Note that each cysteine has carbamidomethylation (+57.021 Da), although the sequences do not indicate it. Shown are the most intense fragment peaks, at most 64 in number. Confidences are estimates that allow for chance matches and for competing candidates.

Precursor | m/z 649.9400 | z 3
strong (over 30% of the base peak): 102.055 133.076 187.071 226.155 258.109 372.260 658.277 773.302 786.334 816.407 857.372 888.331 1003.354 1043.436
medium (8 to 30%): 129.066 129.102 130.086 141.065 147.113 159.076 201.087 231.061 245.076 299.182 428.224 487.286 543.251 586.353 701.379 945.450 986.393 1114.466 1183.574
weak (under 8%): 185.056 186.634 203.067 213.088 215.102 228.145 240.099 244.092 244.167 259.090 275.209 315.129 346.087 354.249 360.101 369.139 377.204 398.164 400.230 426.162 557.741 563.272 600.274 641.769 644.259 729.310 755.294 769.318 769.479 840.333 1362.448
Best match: RAAEDDDDDEDDVDPKK 99%
Molecular formula: C76H118N22O38 | Precursor mass error: +0.2 ppm | Intensity explained: 43% | Protein's organism: Danio rerio | Observed mass: 1946.798 Da | Stretches of unproven order: R1-A2
Matched peaks:
  147.113 y1
  275.209 y2
  372.260 y3
  186.634 y3^2
  487.286 y4
  586.353 y5
  701.379 y6
  816.407 y7
  945.450 y8
  228.145 b2
  299.182 b3
  428.224 b4
  543.251 b5
  658.277 b6
  773.302 b7
  888.331 b8
  1003.354 b9
  1362.448 b12
  129.102 y1-18
  130.086 y1-17
  354.249 y3-18
  755.294 b7-18
  400.230 a4
  644.259 p-17^3
  346.087 internal-DDD
  360.101 internal-EDD
  102.055 imm(E)

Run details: Species: Danio rerio. Recorded for this sample: material: larval heads. The protein sample was treated with trypsin for digestion. MS/MS acquired on Q Exactive. Multiply charged fragments may be listed at their singly charged m/z, since the data were charge-deconvoluted.